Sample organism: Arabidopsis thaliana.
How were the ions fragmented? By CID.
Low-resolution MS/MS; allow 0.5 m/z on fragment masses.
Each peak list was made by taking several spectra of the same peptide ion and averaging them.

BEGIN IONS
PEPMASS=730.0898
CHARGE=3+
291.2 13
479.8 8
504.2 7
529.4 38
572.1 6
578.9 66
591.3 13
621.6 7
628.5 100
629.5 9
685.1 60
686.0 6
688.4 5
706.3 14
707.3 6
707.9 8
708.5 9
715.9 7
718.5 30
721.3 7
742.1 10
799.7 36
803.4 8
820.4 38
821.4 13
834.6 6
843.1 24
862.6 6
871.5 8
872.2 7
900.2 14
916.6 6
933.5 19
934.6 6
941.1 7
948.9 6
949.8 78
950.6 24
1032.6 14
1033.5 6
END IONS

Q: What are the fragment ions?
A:
m/z 291.2: y1
m/z 591.3: y5
m/z 706.3: y6
m/z 820.4: y7
m/z 933.5: y8
m/z 1032.6: y9
m/z 479.8: b6^2
m/z 529.4: b7^2
m/z 578.9: b8^2
m/z 628.5: b9^2
m/z 685.1: b10^2
m/z 742.1: b11^2
m/z 799.7: b12^2
m/z 843.1: b13^2
m/z 871.5: b14^2
m/z 900.2: b15^2
m/z 949.8: b16^2
m/z 803.4: y7-NH3
m/z 862.6: b14-H2O^2
m/z 707.3: y6 M+1
m/z 821.4: y7 M+1
m/z 934.6: y8 M+1
m/z 1033.5: y9 M+1

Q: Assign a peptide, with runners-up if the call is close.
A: [iTRAQ4plex]-K[iTRAQ4plex]DSPLEVVVLNDSGGVK[iTRAQ4plex]
Assignment confidence: firm, 99%